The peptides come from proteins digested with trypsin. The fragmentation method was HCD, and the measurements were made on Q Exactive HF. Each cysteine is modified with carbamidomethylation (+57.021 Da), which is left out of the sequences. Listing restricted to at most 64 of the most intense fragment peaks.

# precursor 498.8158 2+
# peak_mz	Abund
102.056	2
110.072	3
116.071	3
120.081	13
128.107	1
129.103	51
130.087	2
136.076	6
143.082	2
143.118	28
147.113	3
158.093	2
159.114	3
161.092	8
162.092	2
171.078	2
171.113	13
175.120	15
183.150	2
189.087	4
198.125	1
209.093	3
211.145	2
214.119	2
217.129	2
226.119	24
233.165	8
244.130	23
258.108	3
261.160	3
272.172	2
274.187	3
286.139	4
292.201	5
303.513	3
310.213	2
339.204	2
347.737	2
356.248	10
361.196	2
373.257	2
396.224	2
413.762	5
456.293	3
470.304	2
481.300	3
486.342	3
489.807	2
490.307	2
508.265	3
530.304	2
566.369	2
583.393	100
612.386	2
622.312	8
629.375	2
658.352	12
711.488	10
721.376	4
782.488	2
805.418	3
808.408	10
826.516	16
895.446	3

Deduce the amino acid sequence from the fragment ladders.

The precursor is at m/z 498.8158, its charge is 2+, and its neutral mass is 995.617 Da.

Here is the y series, read from the C-terminus and starting from water plus a proton (19.018):
y1 175.120: +156.102 = R
y2 274.187: +99.067 = V
y3 373.257: +99.070 = V
y4 486.342: +113.085 = L/I
y5 583.393: +97.051 = P
y6 711.488: +128.095 = K
y7 826.516: +115.028 = D
Intact peptide (MH+) less the final y ion: 170.11 = a mass that would fit A + V, or G + L/I

b series from the N-terminal end, starting value H+ (1.007):
b2 171.113: +170.106 = a mass that would fit A + V, or G + L/I
b3 286.139: +115.026 = D

Putting the steps together: [170.106]DKPLVVR. This is not a full sequence. Mass does not tell L from I, so L stands for either.

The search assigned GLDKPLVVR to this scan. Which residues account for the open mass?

- GL: calculated 170.106, observed 170.106
Peptide mass: 995.613 Da (calculated).

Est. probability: 0.99
Interpreted peaks: a2 at 143.118; y1-NH3 at 158.093; b2 at 171.113; y1 at 175.120; int PL-CO at 183.150; int PL at 211.145; int DK at 244.130; y2 at 274.187; b3 at 286.139; y5++ at 292.201; int PLV at 310.213; y6-NH3++ at 347.737; y6++ at 356.248; y3 at 373.257; b4-H2O at 396.224; y7++ at 413.762; y8++ at 470.304; y4 at 486.342; p-H2O++ at 489.807; p-H2O++ isotope at 490.307; y5-NH3 at 566.369; y5 at 583.393; y6 at 711.488; y7 at 826.516